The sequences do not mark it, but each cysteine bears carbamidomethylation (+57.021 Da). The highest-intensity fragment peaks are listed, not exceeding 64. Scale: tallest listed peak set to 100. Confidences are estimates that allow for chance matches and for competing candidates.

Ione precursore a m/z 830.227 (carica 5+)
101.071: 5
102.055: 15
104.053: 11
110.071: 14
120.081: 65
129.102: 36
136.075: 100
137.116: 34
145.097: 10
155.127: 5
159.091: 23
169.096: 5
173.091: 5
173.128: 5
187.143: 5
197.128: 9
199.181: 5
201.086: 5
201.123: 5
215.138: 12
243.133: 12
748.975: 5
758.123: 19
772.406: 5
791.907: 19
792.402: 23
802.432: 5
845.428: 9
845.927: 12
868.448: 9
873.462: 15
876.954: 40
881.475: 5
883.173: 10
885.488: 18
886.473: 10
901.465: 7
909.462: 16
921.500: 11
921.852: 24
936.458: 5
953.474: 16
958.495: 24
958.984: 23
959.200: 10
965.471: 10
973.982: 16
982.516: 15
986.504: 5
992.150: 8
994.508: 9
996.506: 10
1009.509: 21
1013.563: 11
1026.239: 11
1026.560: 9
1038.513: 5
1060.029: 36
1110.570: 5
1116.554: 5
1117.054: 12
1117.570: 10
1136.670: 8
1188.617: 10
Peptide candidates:
- TAHKN(deam)GSTLKETAIELGYLTAEQFDEWVKPKDMLGPK (strong, 90%)
Calculated monoisotopic mass: 4146.0983 Da
Share of listed intensity explained: 65%
Cleavages seen: 11 of 36
Source protein: Fumarate hydratase, mitochondrial (FH, P07954)
Annotation: {"y(8)": 885.488, "y(9) +K": 1013.563, "y(14)^2+": 845.428, "y(15)^2+ +Q": 909.462, "y(16)^2+ +E": 973.982, "y(17)^2+ +A": 1009.509, "y(18)^2+ +T": 1060.029, "y(19)^2+ +L": 1116.554, "b(2) +TA": 173.091, "b(15)^2+": 791.907, "b(17)^2+ +LG": 876.954, "b(18)^2+ +Y": 958.495, "y(1)-H2O": 129.102, "y(8)-NH3": 868.448, "y(16)-NH3^2+": 965.471, "a(2)": 145.097, "internal-TL-CO": 187.143, "internal-TL-H2O": 197.128, "internal-AE": 201.086, "internal-TL": 215.138, "internal-IE": 243.133, "Imm-Q": 101.071, "Imm-E": 102.055, "Imm-M": 104.053, "Imm-H": 110.071, "Imm-F": 120.081, "Imm-Y": 136.075, "Imm-W": 159.091, "b(15)^2+ isotope": 792.402, "y(14)^2+ isotope": 845.927, "y(19)^2+ isotope": 1117.054}

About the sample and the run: The origin of the sample is Homo sapiens. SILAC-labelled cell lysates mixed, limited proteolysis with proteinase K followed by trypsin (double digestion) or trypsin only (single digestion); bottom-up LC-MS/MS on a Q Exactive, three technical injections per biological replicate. The digest was prepared with trypsin. The peptide ions were fragmented by HCD.